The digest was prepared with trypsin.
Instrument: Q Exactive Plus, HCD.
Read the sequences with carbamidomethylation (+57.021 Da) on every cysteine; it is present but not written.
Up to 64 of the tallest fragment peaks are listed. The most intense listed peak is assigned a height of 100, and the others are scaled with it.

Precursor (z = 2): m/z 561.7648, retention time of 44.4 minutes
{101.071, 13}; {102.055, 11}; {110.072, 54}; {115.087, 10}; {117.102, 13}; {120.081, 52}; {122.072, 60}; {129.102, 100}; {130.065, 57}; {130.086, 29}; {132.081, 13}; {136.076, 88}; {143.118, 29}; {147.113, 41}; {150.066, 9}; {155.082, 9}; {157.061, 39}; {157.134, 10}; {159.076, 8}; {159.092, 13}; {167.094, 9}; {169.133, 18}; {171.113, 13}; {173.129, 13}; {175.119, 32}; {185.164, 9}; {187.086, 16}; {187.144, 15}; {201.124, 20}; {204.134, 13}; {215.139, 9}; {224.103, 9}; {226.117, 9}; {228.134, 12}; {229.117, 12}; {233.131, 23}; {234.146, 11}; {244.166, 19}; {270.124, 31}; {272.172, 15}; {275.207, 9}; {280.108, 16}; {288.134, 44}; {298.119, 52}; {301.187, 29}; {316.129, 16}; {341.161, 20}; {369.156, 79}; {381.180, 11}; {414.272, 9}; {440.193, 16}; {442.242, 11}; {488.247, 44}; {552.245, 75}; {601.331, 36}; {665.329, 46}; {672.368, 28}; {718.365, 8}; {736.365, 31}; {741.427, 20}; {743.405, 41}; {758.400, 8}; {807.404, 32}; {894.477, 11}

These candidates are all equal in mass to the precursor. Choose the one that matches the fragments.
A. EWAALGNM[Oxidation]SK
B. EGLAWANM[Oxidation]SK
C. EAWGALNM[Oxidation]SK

The answer is A. b and y ions with a match: 8 for A, 3 for B and 4 for C.

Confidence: 99%
Fragment assignments:
- a1, 102.055
- y1-18, 129.102
- y1-17, 130.086
- y1, 147.113
- imm. W, 159.092
- y2, 234.146
- a2, 288.134
- b2-18, 298.119
- b2, 316.129
- b3-18, 369.156
- y3, 381.180
- b4-18, 440.193
- internal WAAL, 442.242
- y5-64, 488.247
- y5, 552.245
- y6-64, 601.331
- y6, 665.329
- y7-64, 672.368
- y7, 736.365
- y8-64, 743.405
- y8, 807.404